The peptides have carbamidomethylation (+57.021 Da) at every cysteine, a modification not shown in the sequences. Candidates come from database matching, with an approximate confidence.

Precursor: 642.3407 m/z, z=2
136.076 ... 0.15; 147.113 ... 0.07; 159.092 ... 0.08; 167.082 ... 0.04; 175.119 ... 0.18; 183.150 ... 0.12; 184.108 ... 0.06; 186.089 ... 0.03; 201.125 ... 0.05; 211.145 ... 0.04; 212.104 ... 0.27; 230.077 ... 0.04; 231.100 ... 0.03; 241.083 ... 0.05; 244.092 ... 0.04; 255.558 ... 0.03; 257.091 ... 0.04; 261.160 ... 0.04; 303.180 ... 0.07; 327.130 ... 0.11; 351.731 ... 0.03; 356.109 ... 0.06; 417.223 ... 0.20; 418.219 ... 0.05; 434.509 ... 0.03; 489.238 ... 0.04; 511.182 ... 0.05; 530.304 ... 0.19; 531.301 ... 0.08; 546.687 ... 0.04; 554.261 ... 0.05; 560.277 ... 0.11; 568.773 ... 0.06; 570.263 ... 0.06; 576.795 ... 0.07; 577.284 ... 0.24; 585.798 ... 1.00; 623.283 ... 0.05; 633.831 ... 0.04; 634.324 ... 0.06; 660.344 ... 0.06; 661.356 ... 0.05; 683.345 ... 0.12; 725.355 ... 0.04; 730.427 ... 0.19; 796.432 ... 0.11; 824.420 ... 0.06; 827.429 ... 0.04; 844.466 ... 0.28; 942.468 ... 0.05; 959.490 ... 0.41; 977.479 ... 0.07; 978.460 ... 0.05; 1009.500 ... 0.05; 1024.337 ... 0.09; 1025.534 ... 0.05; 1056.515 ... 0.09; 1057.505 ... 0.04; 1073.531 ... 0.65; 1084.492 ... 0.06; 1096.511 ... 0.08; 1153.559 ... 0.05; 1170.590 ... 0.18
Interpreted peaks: 175.119: y1 +R; 303.180: y2 +Q; 417.223: y3 +N; 530.304: y4 +L; 730.427: y6 +SL; 844.466: y7 +N; 959.490: y8 +D; 1073.531: y9 +N; 1170.590: y10 +P; 585.798: y10(2+); 211.145: b2 +IP; 554.261: b5 +NDN; 827.429: y7-17; 942.468: y8-17; 1056.515: y9-17; 1153.559: y10-17; 576.795: y10-18(2+); 577.284: y10-17(2+); 623.283: b6-18; 183.150: a2; 633.831: parent-17(2+); 184.108: PN-28 internal; 201.125: SL internal; 212.104: PN internal; 230.077: ND internal; 327.130: PND internal
Leading candidate: IPNDNSLLNQR [99%]
Chemical formula: C53H90N18O19
Calculated monoisotopic mass: 1282.6630 Da
Precursor error: +3.0 ppm
Measured neutral mass: 1282.667 Da

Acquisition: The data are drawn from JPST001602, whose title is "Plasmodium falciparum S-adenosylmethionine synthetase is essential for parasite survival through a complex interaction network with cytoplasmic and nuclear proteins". Conditions of this sample: organism: Plasmodium falciparum; strain: NF54; extract: streptavidin pull-down of biotinylated proteins; method: nanoLC-MS/MS Orbitrap Exploris 480 DDA positive mode. Digestion of the proteins employed trypsin. Tandem mass spectra were obtained by HCD.